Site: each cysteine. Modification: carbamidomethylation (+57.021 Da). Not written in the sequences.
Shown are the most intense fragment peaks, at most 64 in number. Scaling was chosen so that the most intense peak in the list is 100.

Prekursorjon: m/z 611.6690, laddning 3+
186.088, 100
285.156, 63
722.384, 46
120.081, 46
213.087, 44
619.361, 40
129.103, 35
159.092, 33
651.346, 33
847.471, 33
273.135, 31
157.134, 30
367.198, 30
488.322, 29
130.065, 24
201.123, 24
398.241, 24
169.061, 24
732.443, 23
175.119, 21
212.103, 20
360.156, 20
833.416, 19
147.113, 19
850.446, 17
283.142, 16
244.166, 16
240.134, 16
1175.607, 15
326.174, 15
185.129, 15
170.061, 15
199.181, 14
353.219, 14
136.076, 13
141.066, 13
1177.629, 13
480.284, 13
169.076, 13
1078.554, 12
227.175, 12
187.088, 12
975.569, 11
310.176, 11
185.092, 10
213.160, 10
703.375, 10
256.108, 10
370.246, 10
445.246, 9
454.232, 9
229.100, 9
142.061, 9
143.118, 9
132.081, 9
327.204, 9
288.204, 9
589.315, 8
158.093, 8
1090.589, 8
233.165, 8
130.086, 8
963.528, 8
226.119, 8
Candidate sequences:
#1 ANVLIFPDIQAGNIGYK | 0.99
Chemical formula: C85H133N21O24; Calculated monoisotopic mass: 1831.9832 Da; Intensity explained: 56%; Backbone bonds with an ion: 13 of 16; Precursor neutral mass: 1831.985 Da
Fragment ions:
imm F 120.081
y1-H2O 129.103
y1-NH3 130.086
imm Y 136.076
y1 147.113
a2 158.093
b2-NH3 169.061
int. PD-CO 185.092
b2 186.088
b2 isotope 187.088
int. LI-CO 199.181
int. PD 213.087
int. VL 213.160
int. LI 227.175
b3 285.156
y2 310.176
y6^2+ 326.174
int. NVL 327.204
int. FPD 360.156
y3 367.198
a4 370.246
b4 398.241
int. PDIQ 454.232
y4 480.284
y6 651.346
y7 722.384
y8-NH3 833.416
y8 850.446
y9 963.528
y10 1078.554
y11 1175.607
Apparently also in the isolation window: NWQDLSDKDIMSIIR (3+), giving y1 175.119, y2 288.204, y4 488.322, y5 619.361, y6 732.443, y7 847.471, y8 975.569, y9 1090.589, y10 1177.629

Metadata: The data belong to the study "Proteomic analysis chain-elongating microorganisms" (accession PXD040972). Conditions of this sample: organism: Clostridium kluyveri-dominated enrichment culture; material: cell pellet; medium: mineral medium. Protease for the digest: trypsin. MS/MS on Q Exactive, fragmentation by HCD.